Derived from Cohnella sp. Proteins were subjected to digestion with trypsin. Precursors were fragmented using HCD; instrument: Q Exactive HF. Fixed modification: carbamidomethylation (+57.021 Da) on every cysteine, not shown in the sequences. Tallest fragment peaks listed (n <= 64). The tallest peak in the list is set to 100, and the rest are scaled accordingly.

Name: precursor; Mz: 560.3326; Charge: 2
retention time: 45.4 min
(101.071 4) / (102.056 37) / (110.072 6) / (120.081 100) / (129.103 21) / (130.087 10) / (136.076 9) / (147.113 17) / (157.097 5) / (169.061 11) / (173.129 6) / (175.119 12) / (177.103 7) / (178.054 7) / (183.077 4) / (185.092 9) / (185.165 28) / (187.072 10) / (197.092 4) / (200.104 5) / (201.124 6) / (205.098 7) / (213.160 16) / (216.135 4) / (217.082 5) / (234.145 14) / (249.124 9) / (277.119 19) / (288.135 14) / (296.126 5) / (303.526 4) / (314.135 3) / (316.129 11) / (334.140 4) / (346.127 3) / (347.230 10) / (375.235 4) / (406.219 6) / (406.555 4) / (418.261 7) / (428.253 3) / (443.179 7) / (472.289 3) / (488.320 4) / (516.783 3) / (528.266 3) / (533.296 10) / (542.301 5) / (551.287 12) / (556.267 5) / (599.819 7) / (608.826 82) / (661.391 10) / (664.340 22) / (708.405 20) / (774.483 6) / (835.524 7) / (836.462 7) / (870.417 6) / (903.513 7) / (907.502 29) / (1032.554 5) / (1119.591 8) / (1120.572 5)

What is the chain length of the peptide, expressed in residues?
The peptide is 10 residues long.

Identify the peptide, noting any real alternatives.
1. LVAQGYILSR (confidence 99%)

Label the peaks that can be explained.
y8 (907.502), a2 (185.165), y6 (708.405), b2 (213.160), y1 (175.119), imm. Y (136.076), y7 (836.462), y3 (375.235), y4 (488.320), imm. Q (101.071)

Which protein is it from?
DUF350 domain-containing protein (KB449_35270, A0ABT6TWA2, Cohnella hashimotonis), residues 54 to 63.